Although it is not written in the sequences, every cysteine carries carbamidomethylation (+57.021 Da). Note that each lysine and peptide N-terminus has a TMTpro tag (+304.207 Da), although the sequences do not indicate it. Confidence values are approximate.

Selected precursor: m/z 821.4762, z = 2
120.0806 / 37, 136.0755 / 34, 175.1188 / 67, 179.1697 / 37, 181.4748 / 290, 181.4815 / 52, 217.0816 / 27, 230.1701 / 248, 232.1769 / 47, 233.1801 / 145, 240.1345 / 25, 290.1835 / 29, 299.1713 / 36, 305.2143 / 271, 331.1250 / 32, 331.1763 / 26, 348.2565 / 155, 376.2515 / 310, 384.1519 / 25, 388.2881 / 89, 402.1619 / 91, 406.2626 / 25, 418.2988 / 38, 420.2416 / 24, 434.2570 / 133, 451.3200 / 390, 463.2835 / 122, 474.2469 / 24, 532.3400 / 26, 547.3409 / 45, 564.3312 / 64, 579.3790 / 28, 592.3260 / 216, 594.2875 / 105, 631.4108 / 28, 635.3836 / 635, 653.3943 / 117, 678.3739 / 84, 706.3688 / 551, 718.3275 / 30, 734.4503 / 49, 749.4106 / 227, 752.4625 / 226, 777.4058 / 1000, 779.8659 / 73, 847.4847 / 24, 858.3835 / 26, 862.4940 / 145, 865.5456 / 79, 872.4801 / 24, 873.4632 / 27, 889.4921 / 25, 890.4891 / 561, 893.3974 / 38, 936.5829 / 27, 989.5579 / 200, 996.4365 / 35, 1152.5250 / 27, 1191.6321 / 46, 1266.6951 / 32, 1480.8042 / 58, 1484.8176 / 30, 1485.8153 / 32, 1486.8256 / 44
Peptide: ASENAIVW[+15.9949]K, fairly high, 90%
PTMs: oxidation on W8; Calculated mass: 1640.9383 Da; Matched intensity: 73%; Cleavages seen: 8 of 8; Observed mass: 1640.938 Da; Order not shown by the fragments: none
Assigned peaks: 777.4058 b5, 635.3836 y2-18, 890.4891 b6, 706.3688 b4, 451.3200 y1, 376.2515 b1, 305.2143 whole tag, 749.4106 a5, 752.4625 y3, 592.3260 b3, 989.5579 b7, 348.2565 a1, 862.4940 a6, 463.2835 b2, 653.3943 y2, 402.1619 internal-SENA, 678.3739 a4, 865.5456 y4, 564.3312 a3, 734.4503 y3-18, 1191.6321 b8, 299.1713 internal-NAI, 1266.6951 y8, 331.1250 internal-SEN, 936.5829 y5, 217.0816 internal-SE, 873.4632 b6-17, 872.4801 b6-18

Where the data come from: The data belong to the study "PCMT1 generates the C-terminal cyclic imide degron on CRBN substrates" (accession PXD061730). The study's record names Homo sapiens and Mus musculus. Sample details: run type: fraction series; material: hippocampus; tmt channels: wild type and Crbn knockout mice (4 each); fraction: 14. Peptides were generated by digestion with trypsin. The spectra come from Orbitrap Eclipse, and fragmentation was by HCD.